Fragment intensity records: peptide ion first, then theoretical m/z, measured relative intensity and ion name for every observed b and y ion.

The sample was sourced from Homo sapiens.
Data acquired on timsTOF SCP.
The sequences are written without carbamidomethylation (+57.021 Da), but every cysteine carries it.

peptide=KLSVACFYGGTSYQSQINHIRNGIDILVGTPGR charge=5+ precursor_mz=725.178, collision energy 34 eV
242.186  29 [b2]
329.193  38 [y3]
329.218  21 [b3]
403.715  34 [b7²⁺]
428.287  61 [b4]
430.241  37 [y4]
487.262  87 [y5]
499.324  66 [b5]
513.758  37 [b9²⁺]
586.331  100 [y6]
606.341  26 [y12²⁺]
659.354  47 [b6]
684.391  39 [y13²⁺]
699.415  26 [y7]
740.933  6 [y14²⁺]
806.423  40 [b7]
809.463  47 [y15²⁺]
812.499  45 [y8]
866.484  11 [y16²⁺]
923.026  40 [y17²⁺]
927.526  12 [y9]
969.486  25 [b8]
1002.978  35 [b18²⁺]
1030.572  17 [y19²⁺]

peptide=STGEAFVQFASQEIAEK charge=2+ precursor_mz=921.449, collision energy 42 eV
276.155  50 [y2]
347.193  51 [y3]
375.151  57 [b4]
446.188  58 [b5]
460.277  36 [y4]
589.319  35 [y5]
593.257  63 [b6]
692.325  53 [b7]
717.378  16 [y6]
804.410  100 [y7]
820.384  15 [b8]
875.447  35 [y8]
967.452  25 [b9]
1022.515  42 [y9]
1150.574  35 [y10]
1249.642  82 [y11]

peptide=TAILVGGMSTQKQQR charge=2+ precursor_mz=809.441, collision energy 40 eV
286.176  70 [b3]
399.260  100 [b4]
431.236  59 [y3]
555.350  66 [b6]
875.469  31 [y7]
1120.553  62 [y10]

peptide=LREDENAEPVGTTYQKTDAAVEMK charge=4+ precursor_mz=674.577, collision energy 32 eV
257.635  93 [b4²⁺]
379.177  69 [b6²⁺]
399.235  32 [b3]
407.196  74 [y3]
414.696  69 [b7²⁺]
479.217  51 [b8²⁺]
496.758  91 [y9²⁺]
506.264  10 [y4]
514.262  58 [b4]
560.787  64 [y10²⁺]
577.301  97 [y5]
643.305  71 [b5]
648.339  30 [y6]
743.366  100 [y13²⁺]
757.348  98 [b6]
763.365  60 [y7]
771.877  41 [y14²⁺]
821.411  56 [y15²⁺]
828.385  41 [b7]
864.413  12 [y8]
869.938  82 [y16²⁺]
957.427  24 [b8]
992.508  11 [y9]

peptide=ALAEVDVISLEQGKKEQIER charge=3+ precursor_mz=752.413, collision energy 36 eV
256.166  64 [b3]
385.208  61 [b4]
417.246  53 [y3]
484.277  36 [b5]
494.283  56 [y8²⁺]
545.304  37 [y4]
558.312  41 [y9²⁺]
599.304  56 [b6]
622.833  59 [y10²⁺]
674.347  45 [y5]
679.375  56 [y11²⁺]
698.372  19 [b7]
722.891  49 [y12²⁺]
779.433  100 [y13²⁺]
802.442  45 [y6]
811.456  17 [b8]
828.968  24 [y14²⁺]
886.481  53 [y15²⁺]
930.537  61 [y7]
936.015  78 [y16²⁺]
976.539  38 [b18²⁺]
987.558  36 [y8]
1000.537  51 [y17²⁺]
1036.055  23 [y18²⁺]
1115.617  9 [y9]

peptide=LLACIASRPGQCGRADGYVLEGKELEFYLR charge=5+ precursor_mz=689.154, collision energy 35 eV
227.175  75 [b2]
288.203  18 [y2]
298.213  38 [b3]
364.192  37 [y5²⁺]
451.266  34 [y3]
458.243  48 [b4]
549.303  45 [y8²⁺]
577.814  59 [y9²⁺]
598.335  100 [y4]
642.335  51 [y10²⁺]
642.364  31 [b6]
664.334  64 [b12²⁺]
727.377  86 [y5]
806.414  9 [b15²⁺]
829.943  61 [y13²⁺]
840.461  82 [y6]
892.438  48 [b17²⁺]
951.486  48 [y16²⁺]
969.504  57 [y7]
1080.046  58 [b20²⁺]
1097.599  21 [y8]
1154.620  9 [y9]

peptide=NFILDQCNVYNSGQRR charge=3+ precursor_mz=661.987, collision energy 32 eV
262.119  100 [b2]
302.170  42 [y5²⁺]
375.203  85 [b3]
440.723  50 [y7²⁺]
516.300  12 [y4]
547.279  18 [y9²⁺]
603.332  14 [y5]
627.294  34 [y10²⁺]
691.323  48 [y11²⁺]
748.837  48 [y12²⁺]
805.379  94 [y13²⁺]
861.921  50 [y14²⁺]
935.455  37 [y15²⁺]

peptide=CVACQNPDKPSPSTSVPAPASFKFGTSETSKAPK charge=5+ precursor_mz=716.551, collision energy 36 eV
244.166  73 [y2]
260.106  42 [b2]
331.143  65 [b3]
443.298  71 [y4]
491.174  49 [b4]
503.264  39 [y10²⁺]
619.233  88 [b5]
629.271  66 [b11²⁺]
631.377  100 [y6]
640.846  43 [y12²⁺]
721.314  42 [b13²⁺]
733.276  48 [b6]
757.896  75 [y14²⁺]
760.420  10 [y7]
841.941  55 [y16²⁺]
847.452  26 [y8]
864.888  44 [b16²⁺]
877.460  62 [y17²⁺]
925.986  47 [y18²⁺]
1005.521  26 [y10]
1069.560  82 [y21²⁺]
1073.450  35 [b9]
1152.589  66 [y11]
1280.684  47 [y12]

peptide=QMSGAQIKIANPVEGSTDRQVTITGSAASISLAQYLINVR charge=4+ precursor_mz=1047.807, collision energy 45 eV
260.106  50 [b2]
274.187  51 [y2]
347.138  48 [b3]
388.230  100 [y3]
453.264  50 [y7²⁺]
475.197  67 [b5]
501.314  43 [y4]
588.840  50 [y10²⁺]
603.255  22 [b6]
614.398  40 [y5]
620.329  55 [b12²⁺]
669.864  64 [b13²⁺]
716.340  30 [b7]
777.462  35 [y6]
905.520  24 [y7]
976.557  39 [y8]
1089.641  40 [y9]
1142.599  33 [b11]

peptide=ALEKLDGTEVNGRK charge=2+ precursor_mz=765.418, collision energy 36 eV
314.171  85 [b3]
474.278  50 [y4]
555.350  100 [b5]
573.347  54 [y5]
670.377  77 [b6]
702.389  74 [y6]
803.437  35 [y7]
860.458  63 [y8]
957.489  52 [b9]
975.485  52 [y9]
1088.569  36 [y10]
1216.664  92 [y11]

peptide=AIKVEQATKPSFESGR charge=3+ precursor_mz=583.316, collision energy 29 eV
319.172  49 [y3]
390.188  99 [y7²⁺]
412.292  36 [b4]
421.243  83 [b8²⁺]
448.215  72 [y4]
454.235  82 [y8²⁺]
540.278  50 [y10²⁺]
541.334  17 [b5]
595.283  62 [y5]
604.307  79 [y11²⁺]
668.828  92 [y12²⁺]
669.393  65 [b6]
682.315  54 [y6]
718.362  53 [y13²⁺]
740.430  38 [b7]
779.368  100 [y7]
782.410  62 [y14²⁺]
907.463  17 [y8]
969.573  36 [b9]

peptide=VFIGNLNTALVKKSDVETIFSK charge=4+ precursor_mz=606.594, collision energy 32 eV
234.145  39 [y2]
247.144  23 [b2]
360.228  24 [b3]
381.213  65 [y3]
494.297  51 [y4]
531.293  41 [b5]
595.345  39 [y5]
644.377  39 [b6]
690.890  72 [y12²⁺]
724.388  65 [y6]
743.443  11 [b14²⁺]
747.432  94 [y13²⁺]
758.420  56 [b7]
782.951  100 [y14²⁺]
823.456  59 [y7]
833.475  39 [y15²⁺]
850.491  34 [b16²⁺]
890.496  33 [y16²⁺]
938.483  50 [y8]
947.038  73 [y17²⁺]
965.536  28 [b18²⁺]
1032.570  20 [y19²⁺]
1281.705  78 [y11]

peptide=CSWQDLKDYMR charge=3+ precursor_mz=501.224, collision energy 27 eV
248.070  34 [b2]
306.159  24 [y2]
356.676  51 [y5²⁺]
413.218  61 [y6²⁺]
434.149  21 [b3]
469.223  46 [y3]
470.731  28 [y7²⁺]
517.224  11 [b8²⁺]
534.761  28 [y8²⁺]
562.208  22 [b4]
584.250  100 [y4]
627.800  15 [y9²⁺]
671.316  24 [y10²⁺]
677.235  21 [b5]
712.345  28 [y5]
825.429  16 [y6]
940.456  28 [y7]
1033.441  3 [b8]
1068.514  38 [y8]